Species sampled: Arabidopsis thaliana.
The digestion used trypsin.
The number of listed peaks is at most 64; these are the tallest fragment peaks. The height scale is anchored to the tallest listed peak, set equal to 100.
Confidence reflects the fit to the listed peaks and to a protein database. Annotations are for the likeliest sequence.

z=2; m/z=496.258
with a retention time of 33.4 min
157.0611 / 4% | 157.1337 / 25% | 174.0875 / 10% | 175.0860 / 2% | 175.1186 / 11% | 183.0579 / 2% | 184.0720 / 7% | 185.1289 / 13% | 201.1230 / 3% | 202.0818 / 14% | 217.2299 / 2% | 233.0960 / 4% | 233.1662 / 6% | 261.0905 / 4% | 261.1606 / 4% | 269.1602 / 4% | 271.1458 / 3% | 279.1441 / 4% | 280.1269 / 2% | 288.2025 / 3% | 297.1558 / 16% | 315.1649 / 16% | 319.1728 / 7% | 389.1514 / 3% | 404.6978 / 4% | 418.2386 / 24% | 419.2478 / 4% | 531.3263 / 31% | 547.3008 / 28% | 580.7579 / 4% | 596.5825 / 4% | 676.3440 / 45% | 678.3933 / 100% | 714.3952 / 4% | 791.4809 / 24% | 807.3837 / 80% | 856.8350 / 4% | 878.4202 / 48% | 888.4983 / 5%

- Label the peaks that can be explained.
  175.1186 is y1 +R; 288.2025 is y2 +L; 547.3008 is y4 +QM; 676.3440 is y5 +E; 807.3837 is y6 +M; 878.4202 is y7 +A; 185.1289 is b2 +LA; 157.1337 is a2; 233.0960 is int. ME-CO; 261.0905 is int. ME; 389.1514 is int. MEQ

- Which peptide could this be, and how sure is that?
  LAMEQMLR [almost certain]

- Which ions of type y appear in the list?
  y1, y2, y4, y5, y6 and y7.

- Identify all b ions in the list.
  b2.